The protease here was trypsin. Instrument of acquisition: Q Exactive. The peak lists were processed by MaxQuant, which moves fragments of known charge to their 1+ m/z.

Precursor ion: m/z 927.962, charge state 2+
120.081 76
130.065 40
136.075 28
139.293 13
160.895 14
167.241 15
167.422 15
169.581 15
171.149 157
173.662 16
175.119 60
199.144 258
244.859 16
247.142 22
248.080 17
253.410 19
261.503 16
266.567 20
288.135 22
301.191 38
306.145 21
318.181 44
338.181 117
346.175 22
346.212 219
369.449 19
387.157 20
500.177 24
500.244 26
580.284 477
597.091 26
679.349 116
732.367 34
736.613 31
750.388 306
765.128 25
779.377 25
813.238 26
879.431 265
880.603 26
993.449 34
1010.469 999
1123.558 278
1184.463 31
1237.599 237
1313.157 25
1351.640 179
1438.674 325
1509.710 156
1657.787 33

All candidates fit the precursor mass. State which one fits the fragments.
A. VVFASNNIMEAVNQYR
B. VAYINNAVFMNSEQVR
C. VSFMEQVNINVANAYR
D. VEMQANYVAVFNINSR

It is A, VVFASNNIMEAVNQYR.

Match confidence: very high
Peak assignments:
1010.469  y8
580.284  y4
1438.674  y12
750.388  y6
1123.558  y9
879.431  y7
199.144  b2
1237.599  y10
346.212  b3
1351.640  y11
171.149  a2
1509.710  y13
338.181  y2
679.349  y5
120.081  Imm-F
175.119  y1
318.181  internal-VFA
993.449  y8-NH3
732.367  b7
136.075  Imm-Y
288.135  internal-FAS-H2O
247.142  internal-VF
306.145  internal-FAS